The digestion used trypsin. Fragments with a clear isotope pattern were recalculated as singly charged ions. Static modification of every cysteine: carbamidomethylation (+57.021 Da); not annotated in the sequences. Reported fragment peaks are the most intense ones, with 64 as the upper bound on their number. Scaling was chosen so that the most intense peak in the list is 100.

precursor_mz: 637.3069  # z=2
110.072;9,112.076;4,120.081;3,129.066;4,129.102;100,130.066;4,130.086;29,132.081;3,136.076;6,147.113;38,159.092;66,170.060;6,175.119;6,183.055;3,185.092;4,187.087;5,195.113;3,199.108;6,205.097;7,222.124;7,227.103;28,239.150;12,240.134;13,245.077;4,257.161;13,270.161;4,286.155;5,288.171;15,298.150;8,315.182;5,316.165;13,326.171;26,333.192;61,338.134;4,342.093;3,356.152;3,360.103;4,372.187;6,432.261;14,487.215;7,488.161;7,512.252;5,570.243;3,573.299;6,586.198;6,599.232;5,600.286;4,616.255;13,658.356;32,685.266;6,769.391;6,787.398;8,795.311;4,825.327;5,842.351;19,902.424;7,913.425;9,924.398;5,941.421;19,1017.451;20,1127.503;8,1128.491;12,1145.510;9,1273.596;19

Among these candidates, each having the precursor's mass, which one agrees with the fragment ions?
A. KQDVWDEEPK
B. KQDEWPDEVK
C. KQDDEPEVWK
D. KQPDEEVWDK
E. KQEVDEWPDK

C, namely KQDDEPEVWK.

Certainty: confident, 99%
Identified fragments: y1 = 147.113, y2 = 333.192, y3 = 432.261, y5 = 658.356, y6 = 787.398, y7 = 902.424, y8 = 1017.451, y9 = 1145.510, b2 = 257.161, b3 = 372.187, b4 = 487.215, b5 = 616.255, b7 = 842.351, b8 = 941.421, b9 = 1127.503, y1-18 = 129.102, y1-17 = 130.086, y2-18 = 315.182, y2-17 = 316.165, y6-18 = 769.391, y9-17 = 1128.491, b2-18 = 239.150, b2-17 = 240.134, b5-17 = 599.232, b7-17 = 825.327, b8-17 = 924.398, a8 = 913.425, EP-28 internal = 199.108, EP internal = 227.103, DE internal = 245.077, VW internal = 286.155, PEV internal = 326.171, DDE-18 internal = 342.093, DDE internal = 360.103, QDDE internal = 488.161, PEVW internal = 512.252, immonium W = 159.092